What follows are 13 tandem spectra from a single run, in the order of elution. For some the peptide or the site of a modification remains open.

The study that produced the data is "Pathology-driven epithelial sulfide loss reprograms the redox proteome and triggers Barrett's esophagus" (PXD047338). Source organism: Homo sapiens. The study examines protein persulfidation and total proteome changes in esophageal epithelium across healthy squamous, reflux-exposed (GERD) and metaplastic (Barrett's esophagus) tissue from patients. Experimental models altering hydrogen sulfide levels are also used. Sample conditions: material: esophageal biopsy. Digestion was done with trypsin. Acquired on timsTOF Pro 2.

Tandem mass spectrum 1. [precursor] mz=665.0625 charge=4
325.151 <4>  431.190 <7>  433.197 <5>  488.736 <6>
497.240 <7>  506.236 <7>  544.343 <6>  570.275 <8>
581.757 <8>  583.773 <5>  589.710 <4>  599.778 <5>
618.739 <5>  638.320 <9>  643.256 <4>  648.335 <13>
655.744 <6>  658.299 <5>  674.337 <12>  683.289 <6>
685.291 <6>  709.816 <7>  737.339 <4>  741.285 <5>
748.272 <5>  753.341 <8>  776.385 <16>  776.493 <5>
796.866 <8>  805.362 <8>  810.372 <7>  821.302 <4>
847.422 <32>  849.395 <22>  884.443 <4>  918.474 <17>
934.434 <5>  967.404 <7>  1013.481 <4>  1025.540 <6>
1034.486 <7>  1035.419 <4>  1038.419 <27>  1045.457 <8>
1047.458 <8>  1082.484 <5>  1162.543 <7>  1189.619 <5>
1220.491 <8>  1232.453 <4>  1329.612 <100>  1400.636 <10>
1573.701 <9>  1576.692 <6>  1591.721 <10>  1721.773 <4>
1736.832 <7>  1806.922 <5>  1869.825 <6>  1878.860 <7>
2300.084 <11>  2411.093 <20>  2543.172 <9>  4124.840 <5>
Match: LDQGNLHTSVSSAQGQ[Deamidated]DAAQSEEKR
Estimated probability: 65%
Other possibilities: LDQGNLHTSVSSAQ[Deamidated]GQDAAQSEEKR - 15%
Measured neutral mass: 2656.221 Da
Labelled peaks for the first candidate:
* 581.757 = y10^2+
* 648.335 = y5
* 709.816 = y13^2+
* 753.341 = y14^2+
* 776.385 = y6
* 796.866 = y15^2+
* 810.372 = y23^3+
* 847.422 = y7
* 918.474 = y8
* 1162.543 = y10
* 1329.612 = y12-18
* 1400.636 = y13-18
* 1721.773 = b17-18
* 2411.093 = y23-18

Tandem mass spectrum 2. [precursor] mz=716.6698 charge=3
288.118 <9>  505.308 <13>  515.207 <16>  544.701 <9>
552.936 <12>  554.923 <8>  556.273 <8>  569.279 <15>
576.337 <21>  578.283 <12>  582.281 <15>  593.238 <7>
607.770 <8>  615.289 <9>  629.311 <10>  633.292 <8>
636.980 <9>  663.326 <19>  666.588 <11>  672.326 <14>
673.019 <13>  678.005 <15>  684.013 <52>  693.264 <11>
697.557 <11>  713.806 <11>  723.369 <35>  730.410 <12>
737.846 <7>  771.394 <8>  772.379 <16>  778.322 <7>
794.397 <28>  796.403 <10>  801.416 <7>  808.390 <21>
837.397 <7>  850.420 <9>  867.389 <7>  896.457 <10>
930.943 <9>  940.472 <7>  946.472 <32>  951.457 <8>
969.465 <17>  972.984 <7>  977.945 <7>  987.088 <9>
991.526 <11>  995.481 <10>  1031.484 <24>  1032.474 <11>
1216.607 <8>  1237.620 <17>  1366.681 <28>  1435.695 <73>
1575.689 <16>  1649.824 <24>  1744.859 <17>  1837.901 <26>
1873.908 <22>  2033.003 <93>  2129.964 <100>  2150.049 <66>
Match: SAELNKEVS[Phospho]TNTAM[Oxidation]IQTSK
Estimated probability: 70%
Other possibilities: SAELNKEVST[Phospho]NTAM[Oxidation]IQTSK - 25%
Measured neutral mass: 2146.988 Da
Labelled peaks for the first candidate:
* 288.118 = b3
* 576.337 = y5
* 578.283 = b11-98^2+
* 684.013 = precursor-98^3+
* 723.369 = y6
* 730.410 = y7-64
* 737.846 = b14-98^2+
* 772.379 = b7
* 778.322 = b14-17^2+
* 794.397 = y7
* 930.943 = y16^2+
* 940.472 = b9-98
* 946.472 = y17-98^2+
* 995.481 = y17^2+
* 1649.824 = y15-98

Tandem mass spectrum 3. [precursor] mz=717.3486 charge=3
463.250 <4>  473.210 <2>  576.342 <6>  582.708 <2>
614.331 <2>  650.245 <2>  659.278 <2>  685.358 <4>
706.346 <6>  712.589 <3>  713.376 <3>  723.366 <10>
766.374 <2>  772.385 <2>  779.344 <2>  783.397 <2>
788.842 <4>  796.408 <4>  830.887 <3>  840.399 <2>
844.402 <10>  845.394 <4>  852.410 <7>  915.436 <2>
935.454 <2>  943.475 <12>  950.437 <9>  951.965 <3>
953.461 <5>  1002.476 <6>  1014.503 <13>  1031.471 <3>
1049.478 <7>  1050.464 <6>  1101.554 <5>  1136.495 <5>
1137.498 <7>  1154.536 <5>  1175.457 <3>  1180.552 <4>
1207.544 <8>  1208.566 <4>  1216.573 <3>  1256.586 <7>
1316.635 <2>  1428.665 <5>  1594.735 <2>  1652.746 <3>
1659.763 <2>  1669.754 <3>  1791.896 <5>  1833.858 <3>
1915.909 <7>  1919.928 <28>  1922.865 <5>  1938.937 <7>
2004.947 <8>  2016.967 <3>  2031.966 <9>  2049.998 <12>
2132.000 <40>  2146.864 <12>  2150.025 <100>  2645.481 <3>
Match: TEELNKEVASNT[Dehydrated]EM[Oxidation]IQTSK
Estimated probability: 40%
Other possibilities: TEELNKEVAS[Dehydrated]NTEM[Oxidation]IQTSK - 30%
Measured neutral mass: 2149.024 Da
Labelled peaks for the first candidate:
* 463.250 = y4
* 576.342 = y5
* 706.346 = y6-17
* 723.366 = y6
* 779.344 = b14-17^2+
* 830.887 = y15-17^2+
* 844.402 = b7
* 852.410 = y7
* 935.454 = y8
* 943.475 = b8
* 950.437 = b17-17^2+
* 951.965 = y17-17^2+
* 1002.476 = b18^2+
* 1014.503 = b9
* 1031.471 = y9-18
* 1049.478 = y9
* 1101.554 = b10
* 1207.544 = y11
* 1669.754 = b15-18
* 1919.928 = y17
* 2031.966 = y18-17
* 2150.025 = precursor

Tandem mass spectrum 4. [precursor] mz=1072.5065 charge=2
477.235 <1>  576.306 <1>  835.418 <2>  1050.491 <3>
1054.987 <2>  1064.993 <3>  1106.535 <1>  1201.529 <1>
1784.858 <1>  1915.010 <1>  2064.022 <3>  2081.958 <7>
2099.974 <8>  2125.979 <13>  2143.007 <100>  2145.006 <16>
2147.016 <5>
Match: TEELNKEVASNSELVQSSR, carrying an aluminium ion in place of three protons (+23.958 Da) at an undetermined site
Estimated probability: 40%
Measured neutral mass: 2142.998 Da
Labelled peaks:
* 477.235 = y4
* 576.306 = y5
* 1106.535 = y10
* 1784.858 = y16

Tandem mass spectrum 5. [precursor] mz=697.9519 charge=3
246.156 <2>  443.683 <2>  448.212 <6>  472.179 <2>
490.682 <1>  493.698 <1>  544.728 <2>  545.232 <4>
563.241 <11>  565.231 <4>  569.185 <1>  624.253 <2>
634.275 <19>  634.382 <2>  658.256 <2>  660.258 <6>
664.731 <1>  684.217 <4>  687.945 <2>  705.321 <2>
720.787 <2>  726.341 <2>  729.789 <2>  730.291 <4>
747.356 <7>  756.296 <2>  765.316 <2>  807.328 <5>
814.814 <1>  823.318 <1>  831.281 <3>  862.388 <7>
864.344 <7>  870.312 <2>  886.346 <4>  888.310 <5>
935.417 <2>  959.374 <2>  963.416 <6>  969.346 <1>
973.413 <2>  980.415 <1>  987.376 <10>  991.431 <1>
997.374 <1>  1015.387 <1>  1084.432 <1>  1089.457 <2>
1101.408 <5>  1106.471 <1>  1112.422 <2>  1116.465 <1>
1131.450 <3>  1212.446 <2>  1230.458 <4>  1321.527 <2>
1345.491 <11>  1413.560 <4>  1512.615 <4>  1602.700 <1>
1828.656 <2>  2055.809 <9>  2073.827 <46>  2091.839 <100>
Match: GDRSEDFGVNEDLADSDAR and an aluminium ion in place of three protons (+23.958 Da), position not fixed by the fragments
Estimated probability: 90%
Measured neutral mass: 2090.834 Da
Labelled peaks:
* 246.156 = y2
* 443.683 = y8^2+
* 448.212 = y4
* 545.232 = b5
* 563.241 = y5
* 565.231 = y10^2+
* 634.275 = y6
* 660.258 = b6
* 664.731 = b12-17^2+
* 720.787 = b13-18^2+
* 729.789 = b13^2+
* 747.356 = y7
* 756.296 = b14-18^2+
* 765.316 = b14^2+
* 807.328 = b7
* 864.344 = b8
* 886.346 = y8
* 935.417 = a9
* 959.374 = b18^2+
* 963.416 = b9
* 997.374 = y9-18
* 1015.387 = y9
* 1112.422 = y10-17
* 1345.491 = b12
* 1828.656 = b17-18
* 2091.839 = precursor

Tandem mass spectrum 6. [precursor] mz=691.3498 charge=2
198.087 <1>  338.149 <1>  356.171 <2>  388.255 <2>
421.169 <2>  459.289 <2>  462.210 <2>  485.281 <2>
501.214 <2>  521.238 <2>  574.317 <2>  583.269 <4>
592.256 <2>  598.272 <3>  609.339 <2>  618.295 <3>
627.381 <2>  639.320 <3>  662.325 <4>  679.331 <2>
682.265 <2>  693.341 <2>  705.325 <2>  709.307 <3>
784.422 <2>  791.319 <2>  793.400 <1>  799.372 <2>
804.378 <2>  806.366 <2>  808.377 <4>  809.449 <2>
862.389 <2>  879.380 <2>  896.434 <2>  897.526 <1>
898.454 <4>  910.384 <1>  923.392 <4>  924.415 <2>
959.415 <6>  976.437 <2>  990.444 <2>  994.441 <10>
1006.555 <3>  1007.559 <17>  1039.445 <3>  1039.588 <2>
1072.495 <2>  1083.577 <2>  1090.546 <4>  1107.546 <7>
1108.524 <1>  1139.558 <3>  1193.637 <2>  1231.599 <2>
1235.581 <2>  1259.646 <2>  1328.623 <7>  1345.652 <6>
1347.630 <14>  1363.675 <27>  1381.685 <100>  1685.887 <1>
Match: NKLEGLEDALQK plus an aluminium ion in place of three protons (+23.958 Da), site not determined
Estimated probability: 40%
Measured neutral mass: 1380.685 Da
Labelled peaks:
* 388.255 = y3
* 459.289 = y4
* 462.210 = b8^2+
* 574.317 = y5
* 618.295 = b11^2+
* 679.331 = b6
* 808.377 = b7
* 923.392 = b8
* 976.437 = b9-18
* 994.441 = b9
* 1107.546 = b10
* 1139.558 = y10
* 1235.581 = b11
* 1381.685 = precursor

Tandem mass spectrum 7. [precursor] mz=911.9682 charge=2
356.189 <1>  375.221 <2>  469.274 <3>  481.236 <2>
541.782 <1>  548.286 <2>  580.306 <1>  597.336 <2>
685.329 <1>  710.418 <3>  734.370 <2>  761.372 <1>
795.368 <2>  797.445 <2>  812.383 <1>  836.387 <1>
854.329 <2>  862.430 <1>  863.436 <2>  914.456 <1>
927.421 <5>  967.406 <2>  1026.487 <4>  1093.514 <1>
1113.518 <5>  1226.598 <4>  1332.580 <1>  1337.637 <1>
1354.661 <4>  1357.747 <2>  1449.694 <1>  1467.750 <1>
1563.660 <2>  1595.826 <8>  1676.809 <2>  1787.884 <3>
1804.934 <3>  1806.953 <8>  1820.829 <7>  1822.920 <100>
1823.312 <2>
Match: VQQLQISVDQHGDN[Deamidated]LK
Estimated probability: 60%
Other possibilities: VQQLQISVDQ[Deamidated]HGDNLK - 25%
Measured neutral mass: 1821.922 Da
Labelled peaks for the first candidate:
* 356.189 = b3
* 375.221 = y3
* 469.274 = b4
* 580.306 = b5-17
* 597.336 = b5
* 710.418 = b6
* 734.370 = y13^2+
* 795.368 = y7-17
* 797.445 = b7
* 812.383 = y7
* 862.430 = y15^2+
* 927.421 = y8
* 1026.487 = y9
* 1113.518 = y10
* 1226.598 = y11
* 1337.637 = y12-17
* 1354.661 = y12
* 1467.750 = y13
* 1595.826 = y14
* 1676.809 = b15
* 1822.920 = precursor

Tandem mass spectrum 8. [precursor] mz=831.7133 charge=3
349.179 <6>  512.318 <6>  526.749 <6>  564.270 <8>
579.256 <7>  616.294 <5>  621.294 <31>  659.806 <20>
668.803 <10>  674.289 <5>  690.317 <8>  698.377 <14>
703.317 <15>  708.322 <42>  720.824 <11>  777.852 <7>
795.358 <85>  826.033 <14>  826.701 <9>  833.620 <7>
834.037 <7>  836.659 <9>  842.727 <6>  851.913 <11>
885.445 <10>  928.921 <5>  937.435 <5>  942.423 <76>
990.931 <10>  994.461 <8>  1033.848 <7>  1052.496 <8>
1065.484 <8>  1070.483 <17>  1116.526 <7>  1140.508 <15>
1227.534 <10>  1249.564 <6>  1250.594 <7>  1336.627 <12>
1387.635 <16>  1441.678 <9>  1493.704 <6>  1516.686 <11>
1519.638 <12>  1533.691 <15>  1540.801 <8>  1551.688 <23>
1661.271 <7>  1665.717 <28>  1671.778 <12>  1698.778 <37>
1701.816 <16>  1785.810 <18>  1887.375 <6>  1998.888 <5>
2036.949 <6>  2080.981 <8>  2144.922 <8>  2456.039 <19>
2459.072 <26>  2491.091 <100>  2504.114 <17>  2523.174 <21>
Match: RLLEGEDAHLS[Formyl]SSQFSSGSQSSR
Estimated probability: 40%
Other possibilities: RLLEGEDAHLSS[Formyl]SQFSSGSQSSR - 35%; RLLEGEDAHLSSS[Formyl]QFSSGSQSSR - 5%
Measured neutral mass: 2492.118 Da
Labelled peaks for the first candidate:
* 349.179 = y3
* 512.318 = b4
* 526.749 = y10-18^2+
* 564.270 = y5
* 579.256 = y11^2+
* 616.294 = b11-18^2+
* 621.294 = y6
* 659.806 = b12-18^2+
* 690.317 = y7-18
* 698.377 = b6
* 708.322 = y7
* 795.358 = y8
* 826.033 = precursor-17^3+
* 942.423 = y9
* 1052.496 = y10-18
* 1070.483 = y10
* 1116.526 = b21^2+
* 1140.508 = y11-17
* 1227.534 = y12-17
* 1336.627 = b12
* 1533.691 = b14-18
* 1698.778 = b15
* 1785.810 = b16
* 1998.888 = b19-18

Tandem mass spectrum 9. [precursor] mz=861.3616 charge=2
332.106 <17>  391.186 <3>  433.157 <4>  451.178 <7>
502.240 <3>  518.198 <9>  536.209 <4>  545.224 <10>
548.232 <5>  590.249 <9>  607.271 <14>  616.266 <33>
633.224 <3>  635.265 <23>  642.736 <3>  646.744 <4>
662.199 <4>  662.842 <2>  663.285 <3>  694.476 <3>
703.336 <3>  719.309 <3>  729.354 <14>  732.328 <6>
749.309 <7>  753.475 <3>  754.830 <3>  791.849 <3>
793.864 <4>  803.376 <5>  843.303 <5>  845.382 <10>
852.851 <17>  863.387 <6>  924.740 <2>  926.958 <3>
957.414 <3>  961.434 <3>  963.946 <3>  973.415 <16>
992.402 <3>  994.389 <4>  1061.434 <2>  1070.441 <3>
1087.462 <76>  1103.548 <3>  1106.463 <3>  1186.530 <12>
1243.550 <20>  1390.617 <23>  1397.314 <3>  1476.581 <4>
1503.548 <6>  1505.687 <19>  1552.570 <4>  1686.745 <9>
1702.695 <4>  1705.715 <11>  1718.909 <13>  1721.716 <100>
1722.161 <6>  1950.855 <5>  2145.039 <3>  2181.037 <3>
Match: SEDFGVNEDLAD[Dehydrated]SDAR
Estimated probability: 30%
Other possibilities: SEDFGVNEDLADSD[Dehydrated]AR - 30%; SEDFGVNEDLADS[Dehydrated]DAR - 30%
Measured neutral mass: 1720.709 Da
Labelled peaks for the first candidate:
* 332.106 = b3
* 545.224 = y5
* 607.271 = a6
* 616.266 = y6
* 635.265 = b6
* 729.354 = y7
* 749.309 = b7
* 852.851 = precursor-17^2+
* 973.415 = y9
* 1070.441 = y10-17
* 1087.462 = y10
* 1106.463 = b10
* 1186.530 = y11
* 1243.550 = y12
* 1390.617 = y13
* 1476.581 = b14
* 1721.716 = precursor

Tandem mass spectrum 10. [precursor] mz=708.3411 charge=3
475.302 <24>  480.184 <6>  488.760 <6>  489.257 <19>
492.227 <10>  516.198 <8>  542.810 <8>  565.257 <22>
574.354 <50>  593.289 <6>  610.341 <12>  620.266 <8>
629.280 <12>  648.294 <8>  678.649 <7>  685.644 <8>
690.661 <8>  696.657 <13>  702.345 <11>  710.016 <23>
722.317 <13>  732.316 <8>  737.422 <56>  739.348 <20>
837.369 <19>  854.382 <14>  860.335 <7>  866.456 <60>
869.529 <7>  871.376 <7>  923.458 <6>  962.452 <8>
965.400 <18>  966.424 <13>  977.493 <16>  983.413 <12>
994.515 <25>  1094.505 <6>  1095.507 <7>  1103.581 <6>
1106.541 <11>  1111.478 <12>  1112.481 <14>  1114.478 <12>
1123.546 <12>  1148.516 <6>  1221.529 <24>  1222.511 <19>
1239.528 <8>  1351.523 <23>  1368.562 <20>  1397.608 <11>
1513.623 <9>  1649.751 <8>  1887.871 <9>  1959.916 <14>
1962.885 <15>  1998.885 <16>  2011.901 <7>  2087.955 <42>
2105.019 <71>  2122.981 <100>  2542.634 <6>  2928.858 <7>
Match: QAWFIE[Dehydrated]NEEQEYVQTVK
Estimated probability: 30%
Measured neutral mass: 2122.001 Da
Labelled peaks:
* 488.760 = y8-18^2+
* 489.257 = y8-17^2+
* 574.354 = y5
* 702.345 = precursor-18^3+
* 737.422 = y6
* 739.348 = y12^2+
* 854.382 = b7-17
* 866.456 = y7
* 962.452 = y15^2+
* 977.493 = y8-17
* 983.413 = b8-17
* 994.515 = y8
* 1106.541 = y9-17
* 1111.478 = b9-18
* 1112.481 = b9-17
* 1123.546 = y9
* 1239.528 = b10-18
* 1368.562 = b11-18

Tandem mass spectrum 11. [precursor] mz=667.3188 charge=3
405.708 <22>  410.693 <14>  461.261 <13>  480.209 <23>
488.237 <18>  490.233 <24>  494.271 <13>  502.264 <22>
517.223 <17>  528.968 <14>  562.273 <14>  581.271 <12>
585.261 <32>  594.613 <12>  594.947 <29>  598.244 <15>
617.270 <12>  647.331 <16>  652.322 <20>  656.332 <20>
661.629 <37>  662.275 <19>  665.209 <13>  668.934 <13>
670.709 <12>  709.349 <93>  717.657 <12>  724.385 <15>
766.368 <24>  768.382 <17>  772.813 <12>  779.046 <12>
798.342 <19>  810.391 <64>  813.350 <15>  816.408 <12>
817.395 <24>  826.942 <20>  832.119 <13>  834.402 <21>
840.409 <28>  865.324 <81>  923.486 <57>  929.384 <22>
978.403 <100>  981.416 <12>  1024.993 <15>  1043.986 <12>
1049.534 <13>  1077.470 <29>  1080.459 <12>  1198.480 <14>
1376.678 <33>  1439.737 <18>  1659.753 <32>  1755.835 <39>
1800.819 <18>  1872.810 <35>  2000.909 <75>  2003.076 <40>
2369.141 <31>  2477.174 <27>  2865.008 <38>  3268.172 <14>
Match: SLPGQNEDLVLTGYQVDK + an aluminium ion in place of three protons (+23.958 Da) (site open)
Estimated probability: 40%
Measured neutral mass: 1998.935 Da
Labelled peaks:
* 405.708 = y7^2+
* 652.322 = y5
* 665.209 = internal PGQNE[Cation:Al]D
* 709.349 = y6
* 810.391 = y7
* 865.324 = b8
* 923.486 = y8
* 978.403 = b9
* 1077.470 = b10

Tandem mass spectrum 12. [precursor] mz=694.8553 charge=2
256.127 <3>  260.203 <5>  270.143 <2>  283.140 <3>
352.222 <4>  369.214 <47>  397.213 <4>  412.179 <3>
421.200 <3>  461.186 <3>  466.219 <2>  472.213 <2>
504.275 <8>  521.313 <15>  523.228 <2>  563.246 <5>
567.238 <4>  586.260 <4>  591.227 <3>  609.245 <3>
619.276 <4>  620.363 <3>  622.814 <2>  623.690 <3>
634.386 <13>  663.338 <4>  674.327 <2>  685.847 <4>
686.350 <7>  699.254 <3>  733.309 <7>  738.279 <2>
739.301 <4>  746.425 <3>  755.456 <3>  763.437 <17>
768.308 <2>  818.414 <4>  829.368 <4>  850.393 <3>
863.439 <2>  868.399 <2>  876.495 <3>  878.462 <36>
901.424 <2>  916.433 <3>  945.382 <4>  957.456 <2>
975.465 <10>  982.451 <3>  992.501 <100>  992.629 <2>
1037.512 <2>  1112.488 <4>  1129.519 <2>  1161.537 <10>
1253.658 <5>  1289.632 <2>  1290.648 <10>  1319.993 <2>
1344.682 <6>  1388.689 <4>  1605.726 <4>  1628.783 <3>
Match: VD[Dehydrated]SLNDEINFLK
Estimated probability: 45%
Other possibilities: VDS[Dehydrated]LNDEINFLK - 45%
Measured neutral mass: 1387.696 Da
Labelled peaks for the first candidate:
* 256.127 = a3
* 369.214 = a4
* 397.213 = b4
* 504.275 = y4-17
* 521.313 = y4
* 609.245 = b6-17
* 634.386 = y5
* 685.847 = precursor-18^2+
* 686.350 = precursor-17^2+
* 763.437 = y6
* 850.393 = b8-18
* 868.399 = b8
* 878.462 = y7
* 975.465 = y8-17
* 982.451 = b9
* 992.501 = y8
* 1112.488 = b10-17
* 1129.519 = b10
* 1289.632 = y11

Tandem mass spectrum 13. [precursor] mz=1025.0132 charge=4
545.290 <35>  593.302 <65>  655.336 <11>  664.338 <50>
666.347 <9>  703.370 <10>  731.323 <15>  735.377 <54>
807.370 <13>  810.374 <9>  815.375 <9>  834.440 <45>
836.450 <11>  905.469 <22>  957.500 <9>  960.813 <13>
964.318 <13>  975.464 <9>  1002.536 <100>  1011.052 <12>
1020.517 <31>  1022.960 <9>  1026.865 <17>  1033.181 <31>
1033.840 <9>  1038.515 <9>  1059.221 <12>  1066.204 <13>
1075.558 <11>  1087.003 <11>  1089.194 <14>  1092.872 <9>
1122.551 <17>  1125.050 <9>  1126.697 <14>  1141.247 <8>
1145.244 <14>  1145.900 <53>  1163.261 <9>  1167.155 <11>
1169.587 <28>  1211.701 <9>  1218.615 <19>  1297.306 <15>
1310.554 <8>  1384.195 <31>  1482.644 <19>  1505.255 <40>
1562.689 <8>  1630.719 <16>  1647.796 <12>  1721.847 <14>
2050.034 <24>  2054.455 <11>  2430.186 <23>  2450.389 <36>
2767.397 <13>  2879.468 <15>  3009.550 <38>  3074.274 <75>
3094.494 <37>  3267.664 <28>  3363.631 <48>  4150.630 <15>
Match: LPEEWSQW[Trp->Kynurenin]LGGSSWPGYVRPLPPAAIESPAVAAPAYSR
Estimated probability: 10%
Other possibilities: LPEEW[Trp->Kynurenin]SQWLGGSSWPGYVRPLPPAAIESPAVAAPAYSR - 10%; LPEEWSQWLGGSSW[Trp->Kynurenin]PGYVRPLPPAAIESPAVAAPAYSR - 10%
Measured neutral mass: 4096.024 Da
Labelled peaks for the first candidate:
* 545.290 = y11^2+
* 593.302 = y5
* 664.338 = y6
* 666.347 = y13^2+
* 735.377 = y7
* 834.440 = y8
* 905.469 = y9
* 1002.536 = y10
* 1020.517 = precursor-18^4+
* 1218.615 = y12
* 1630.719 = b14-17
* 1721.847 = y33^2+
* 2430.186 = b21
* 2879.468 = b26